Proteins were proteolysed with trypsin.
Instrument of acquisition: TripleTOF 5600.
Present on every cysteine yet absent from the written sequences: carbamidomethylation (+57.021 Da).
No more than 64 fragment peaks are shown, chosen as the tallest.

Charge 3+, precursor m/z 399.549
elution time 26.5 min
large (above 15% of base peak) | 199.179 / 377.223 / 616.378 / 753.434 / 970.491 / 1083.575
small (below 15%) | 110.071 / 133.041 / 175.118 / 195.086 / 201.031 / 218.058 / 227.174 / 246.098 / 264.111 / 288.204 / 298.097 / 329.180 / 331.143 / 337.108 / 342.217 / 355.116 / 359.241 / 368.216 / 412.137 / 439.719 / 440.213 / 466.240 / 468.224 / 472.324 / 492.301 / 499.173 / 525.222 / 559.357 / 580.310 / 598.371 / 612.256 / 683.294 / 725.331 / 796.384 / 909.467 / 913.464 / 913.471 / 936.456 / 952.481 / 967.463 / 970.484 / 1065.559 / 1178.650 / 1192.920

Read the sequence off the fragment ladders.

Precursor (3+) at m/z 399.549: neutral mass 1195.625 Da.

Reading from the C-terminal end, the y series starts at water plus a proton (19.018):
y1 175.118: +156.100 = R
y2 288.204: +113.086 = L/I
y3 359.241: +71.037 = A
y4 472.324: +113.083 = L/I
y5 559.357: +87.033 = S
y6 616.378: +57.021 = G
y7 753.434: +137.056 = H
y8 913.464: +160.030 = C(+57.02)
y9 970.491: +57.027 = G
y10 1083.575: +113.084 = L/I
Delta mass, final y ion to intact peptide (MH+): 113.06 = L/I

Reading the b ions from the N-terminus, with a proton (1.007) as the start:
b2 227.174: +226.167 = tentatively L/I + L/I
b 725.331: +498.157 = a gap that this step does not resolve
b 909.467: +184.136 = a mass that would fit A + L/I
MH+ less water exceeds the last b ion by 269.15, corresponding to a gap that this step does not resolve

The peptide LLGCHGSLALR is the match, with a theoretical mass of 1195.650 Da. The ladders do not distinguish L from I.

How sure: fairly confident
Peak annotations: {"110.071": "immonium H", "133.041": "immonium C(cam)", "175.118": "y1", "195.086": "internal HG", "199.179": "a2", "218.058": "internal GC", "227.174": "b2", "288.204": "y2", "298.097": "internal CH", "329.180": "internal GSLA", "331.143": "internal LGC", "342.217": "y3-NH3", "355.116": "internal GCH", "359.241": "y3", "368.216": "y7-H2O^2", "377.223": "y7^2", "412.137": "internal GCHG", "472.324": "y4", "559.357": "y5", "598.371": "y6-H2O", "616.378": "y6", "725.331": "b7", "753.434": "y7", "909.467": "b9", "913.464": "y8", "952.481": "y9-H2O", "970.491": "y9", "1065.559": "y10-H2O", "1083.575": "y10"}